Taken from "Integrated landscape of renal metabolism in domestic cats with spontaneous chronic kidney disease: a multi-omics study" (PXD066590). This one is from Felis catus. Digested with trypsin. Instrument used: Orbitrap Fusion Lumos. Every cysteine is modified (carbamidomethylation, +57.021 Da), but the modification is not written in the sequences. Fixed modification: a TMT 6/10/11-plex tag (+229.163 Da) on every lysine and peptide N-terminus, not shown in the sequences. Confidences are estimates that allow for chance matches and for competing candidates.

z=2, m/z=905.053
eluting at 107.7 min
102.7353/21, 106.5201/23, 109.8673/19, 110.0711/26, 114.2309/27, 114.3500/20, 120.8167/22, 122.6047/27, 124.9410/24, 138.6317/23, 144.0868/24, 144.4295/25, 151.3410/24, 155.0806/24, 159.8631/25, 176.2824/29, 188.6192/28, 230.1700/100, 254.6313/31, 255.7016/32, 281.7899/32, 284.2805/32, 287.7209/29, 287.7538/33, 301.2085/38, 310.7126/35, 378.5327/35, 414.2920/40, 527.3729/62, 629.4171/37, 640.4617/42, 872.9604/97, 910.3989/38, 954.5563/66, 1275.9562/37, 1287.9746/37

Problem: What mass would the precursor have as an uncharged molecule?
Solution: 1808.091 Da; that is (m/z − 1.00728) times 2.

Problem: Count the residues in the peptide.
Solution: Number of residues: 13.

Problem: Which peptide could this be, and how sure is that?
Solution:
#1 ALILNTPNNPVGK, probability 99%

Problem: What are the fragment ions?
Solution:
  230.1700 whole tag
  301.2085 b1
  414.2920 b2
  527.3729 b3
  629.4171 y4
  640.4617 b4
  954.5563 y7

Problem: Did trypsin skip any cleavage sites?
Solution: Missed sites: 0.

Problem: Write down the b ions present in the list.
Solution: b1, b2, b3 and b4.